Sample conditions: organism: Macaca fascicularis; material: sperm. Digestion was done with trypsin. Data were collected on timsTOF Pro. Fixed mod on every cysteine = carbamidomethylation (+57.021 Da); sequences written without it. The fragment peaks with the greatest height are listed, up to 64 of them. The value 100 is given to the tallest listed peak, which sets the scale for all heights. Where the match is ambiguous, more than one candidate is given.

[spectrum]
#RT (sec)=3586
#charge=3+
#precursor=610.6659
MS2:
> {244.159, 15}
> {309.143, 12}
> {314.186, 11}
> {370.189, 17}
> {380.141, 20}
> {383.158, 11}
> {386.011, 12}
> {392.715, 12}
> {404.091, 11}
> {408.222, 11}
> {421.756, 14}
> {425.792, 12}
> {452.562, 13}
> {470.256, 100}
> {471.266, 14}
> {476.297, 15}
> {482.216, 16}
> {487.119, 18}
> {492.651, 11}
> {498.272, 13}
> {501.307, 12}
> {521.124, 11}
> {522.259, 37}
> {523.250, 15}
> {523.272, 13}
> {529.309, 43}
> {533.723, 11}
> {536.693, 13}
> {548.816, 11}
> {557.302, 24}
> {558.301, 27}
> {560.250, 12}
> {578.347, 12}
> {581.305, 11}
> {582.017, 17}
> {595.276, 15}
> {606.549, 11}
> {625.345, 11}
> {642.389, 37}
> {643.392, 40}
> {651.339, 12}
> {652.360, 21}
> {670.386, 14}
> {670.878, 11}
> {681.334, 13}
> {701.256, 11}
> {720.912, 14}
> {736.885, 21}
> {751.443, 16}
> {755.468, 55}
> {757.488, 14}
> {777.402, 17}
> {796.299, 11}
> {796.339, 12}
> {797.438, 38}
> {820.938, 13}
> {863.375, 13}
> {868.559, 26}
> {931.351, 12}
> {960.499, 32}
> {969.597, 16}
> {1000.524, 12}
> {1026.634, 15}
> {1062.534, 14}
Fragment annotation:
470.256,y4
529.309,a5
797.438,y7
642.389,a6
960.499,y8
557.302,b5
380.141,TYD internal
751.443,b7-H2O
670.386,b6
820.938,y15-H2O(2+)
Proposed sequence: K(+43.01)GINTLVTYDLVPEPK (0.40) or something unlisted (0.60)